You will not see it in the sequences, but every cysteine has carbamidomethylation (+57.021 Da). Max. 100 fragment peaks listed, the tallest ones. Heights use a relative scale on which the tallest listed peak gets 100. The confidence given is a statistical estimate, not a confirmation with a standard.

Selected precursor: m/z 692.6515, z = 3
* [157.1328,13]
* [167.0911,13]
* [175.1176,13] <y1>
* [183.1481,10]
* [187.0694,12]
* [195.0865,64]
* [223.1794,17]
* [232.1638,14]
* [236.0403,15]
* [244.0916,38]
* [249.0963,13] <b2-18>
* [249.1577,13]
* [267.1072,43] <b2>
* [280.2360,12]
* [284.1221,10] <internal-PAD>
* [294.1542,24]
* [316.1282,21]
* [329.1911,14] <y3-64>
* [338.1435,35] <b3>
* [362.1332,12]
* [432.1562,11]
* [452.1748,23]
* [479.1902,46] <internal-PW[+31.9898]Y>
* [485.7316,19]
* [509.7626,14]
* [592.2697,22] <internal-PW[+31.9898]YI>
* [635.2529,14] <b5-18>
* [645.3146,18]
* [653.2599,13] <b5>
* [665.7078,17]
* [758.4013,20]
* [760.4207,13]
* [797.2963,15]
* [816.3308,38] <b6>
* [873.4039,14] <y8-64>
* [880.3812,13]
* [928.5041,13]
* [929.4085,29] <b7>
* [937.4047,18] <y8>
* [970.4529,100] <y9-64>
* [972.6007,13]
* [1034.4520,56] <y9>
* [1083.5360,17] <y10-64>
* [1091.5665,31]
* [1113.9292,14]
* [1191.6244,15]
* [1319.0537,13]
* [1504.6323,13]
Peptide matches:
#1 EHAPW[+31.9898]YIIPADDKDM[+15.9949]AR (good)
PTMs: dioxidation on W5 and oxidation on M15 | Error: -4.4 ppm | Bonds covered: 8 of 16 | Species: Flavobacterium johnsoniae | Precursor neutral mass: 2074.933 Da

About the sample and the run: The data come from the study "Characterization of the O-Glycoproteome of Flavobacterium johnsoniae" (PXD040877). The origin of the sample is Flavobacterium johnsoniae UW101. Enzyme: trypsin. Acquired on Orbitrap Fusion Lumos.